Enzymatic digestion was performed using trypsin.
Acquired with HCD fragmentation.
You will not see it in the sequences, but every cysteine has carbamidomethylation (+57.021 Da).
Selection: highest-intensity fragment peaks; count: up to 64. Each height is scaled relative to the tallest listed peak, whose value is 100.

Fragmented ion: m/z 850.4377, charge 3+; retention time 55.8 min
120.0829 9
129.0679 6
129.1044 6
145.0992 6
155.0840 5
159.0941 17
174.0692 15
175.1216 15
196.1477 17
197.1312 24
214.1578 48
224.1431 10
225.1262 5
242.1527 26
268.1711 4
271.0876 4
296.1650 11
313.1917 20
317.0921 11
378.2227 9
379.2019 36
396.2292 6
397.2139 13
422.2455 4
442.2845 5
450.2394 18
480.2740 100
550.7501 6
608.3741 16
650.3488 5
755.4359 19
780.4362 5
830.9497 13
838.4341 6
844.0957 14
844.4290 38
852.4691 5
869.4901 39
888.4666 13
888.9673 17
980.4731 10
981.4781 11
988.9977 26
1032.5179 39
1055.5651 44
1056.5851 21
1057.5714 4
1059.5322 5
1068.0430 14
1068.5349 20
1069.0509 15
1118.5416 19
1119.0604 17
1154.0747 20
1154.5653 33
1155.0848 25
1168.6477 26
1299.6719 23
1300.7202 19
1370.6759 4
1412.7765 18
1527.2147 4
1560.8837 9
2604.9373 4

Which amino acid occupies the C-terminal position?
R = arginine.

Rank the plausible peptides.
1. QLATASW(ox)DTFLMLWNFKPHAR 0.99

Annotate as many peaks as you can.
120.0829 Imm-F, 159.0941 Imm-W, 175.1216 y1, 214.1578 a2, 224.1431 b2-H2O, 225.1262 b2-NH3, 242.1527 b2, 296.1650 b3-NH3, 313.1917 b3, 378.2227 y6 2+, 396.2292 b4-H2O, 397.2139 b4-NH3, 480.2740 y4, 608.3741 y5, 650.3488 y10 2+, 755.4359 y6, 780.4362 y12 2+, 830.9497 y13 2+, 844.4290 parent-H2O 3+, 852.4691 y7-NH3, 869.4901 y7, 888.4666 y14 2+, 888.9673 y14 2+ isotope, 1055.5651 y8, 1059.5322 y17-H2O 2+, 1068.5349 y17 2+, 1119.0604 y18 2+, 1154.5653 y19 2+, 1168.6477 y9, 1299.6719 y10, 1412.7765 y11

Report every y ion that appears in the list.
y1, y4, y5, y6, y7, y8, y9, y10, y11, y12, y13, y14, y17, y18 and y19.

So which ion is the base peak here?
m/z 480.2740 is y4: the last 4 residues (PHAR), charge 1+.

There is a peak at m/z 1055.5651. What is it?
mz=1055.5651; ion=y8; description=the last 8 residues (WNFKPHAR), charge 1+